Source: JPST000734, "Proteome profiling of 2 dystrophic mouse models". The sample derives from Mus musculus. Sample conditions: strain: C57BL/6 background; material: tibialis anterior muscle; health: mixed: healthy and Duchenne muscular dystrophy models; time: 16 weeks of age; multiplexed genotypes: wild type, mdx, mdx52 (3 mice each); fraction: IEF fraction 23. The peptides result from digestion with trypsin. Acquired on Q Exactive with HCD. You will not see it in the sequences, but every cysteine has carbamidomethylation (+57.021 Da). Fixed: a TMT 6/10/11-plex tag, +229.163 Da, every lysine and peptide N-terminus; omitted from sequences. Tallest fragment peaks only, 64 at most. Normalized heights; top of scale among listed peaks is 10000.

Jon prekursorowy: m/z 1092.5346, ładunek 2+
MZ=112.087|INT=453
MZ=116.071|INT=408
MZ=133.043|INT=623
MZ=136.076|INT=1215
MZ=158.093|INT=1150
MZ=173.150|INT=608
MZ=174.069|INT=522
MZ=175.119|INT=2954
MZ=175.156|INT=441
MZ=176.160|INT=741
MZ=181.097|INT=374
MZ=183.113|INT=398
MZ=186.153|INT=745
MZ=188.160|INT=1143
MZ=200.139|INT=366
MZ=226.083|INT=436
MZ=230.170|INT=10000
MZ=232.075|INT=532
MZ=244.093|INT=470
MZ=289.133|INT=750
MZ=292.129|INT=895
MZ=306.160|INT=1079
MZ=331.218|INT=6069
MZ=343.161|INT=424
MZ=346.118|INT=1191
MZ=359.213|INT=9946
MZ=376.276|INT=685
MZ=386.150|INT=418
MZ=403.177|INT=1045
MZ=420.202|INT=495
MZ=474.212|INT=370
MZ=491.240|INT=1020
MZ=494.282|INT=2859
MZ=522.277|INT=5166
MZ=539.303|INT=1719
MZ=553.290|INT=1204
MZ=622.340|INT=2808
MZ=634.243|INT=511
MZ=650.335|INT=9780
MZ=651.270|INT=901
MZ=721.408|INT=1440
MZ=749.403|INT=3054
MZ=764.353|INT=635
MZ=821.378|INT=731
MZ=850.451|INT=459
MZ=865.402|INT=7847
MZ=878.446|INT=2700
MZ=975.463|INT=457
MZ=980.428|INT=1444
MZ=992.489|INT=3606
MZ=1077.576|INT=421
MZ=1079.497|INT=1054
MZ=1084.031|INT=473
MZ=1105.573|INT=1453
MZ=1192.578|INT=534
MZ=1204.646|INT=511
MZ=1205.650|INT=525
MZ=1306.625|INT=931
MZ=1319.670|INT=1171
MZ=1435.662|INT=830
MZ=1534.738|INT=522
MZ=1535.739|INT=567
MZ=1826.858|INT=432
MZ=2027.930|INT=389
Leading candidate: EYQVENIVDTLCANMR
Certainty: 99%
Alternative assignments: none close
Modifications: only the fixed ones
Calculated mass: 2183.0554 Da
Precursor error: -0.3 ppm
Share of listed intensity explained: 89%
Bonds covered: 15 of 15
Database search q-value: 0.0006
Source protein: Cullin-associated NEDD8-dissociated protein 2 (Cand2, Q6ZQ73)
Position in protein: 81-96
Organism: Mus musculus
Precursor neutral mass: 2183.055 Da
Order taken from the database: none
Assignments: 112.087 = immonium R-NH3 | 133.043 = immonium C(cam) | 136.076 = immonium Y | 158.093 = y1-NH3 | 175.119 = y1 | 226.083 = int(EN-H2O) | 230.170 = whole tag | 232.075 = int(CA) | 244.093 = int(EN) | 289.133 = y2-NH3 | 292.129 = int(YQ) | 306.160 = y2 | 331.218 = a1 | 343.161 = int(VEN) | 346.118 = int(CAN) | 359.213 = b1 | 403.177 = y3-NH3 | 420.202 = y3 | 474.212 = y4-NH3 | 491.240 = y4 | 494.282 = a2 | 522.277 = b2 | 622.340 = a3 | 634.243 = y5-NH3 | 650.335 = b3 | 651.270 = y5 | 721.408 = a4 | 749.403 = b4 | 764.353 = y6 | 850.451 = a5 | 865.402 = y7 | 878.446 = b5 | 975.463 = b6-NH3 | 980.428 = y8 | 992.489 = b6 | 1077.576 = a7 | 1079.497 = y9 | 1084.031 = parent-NH3++ | 1105.573 = b7 | 1192.578 = y10 | 1204.646 = b8 | 1205.650 = b8 13C | 1306.625 = y11 | 1319.670 = b9 | 1435.662 = y12 | 1534.738 = y13 | 1535.739 = y13 13C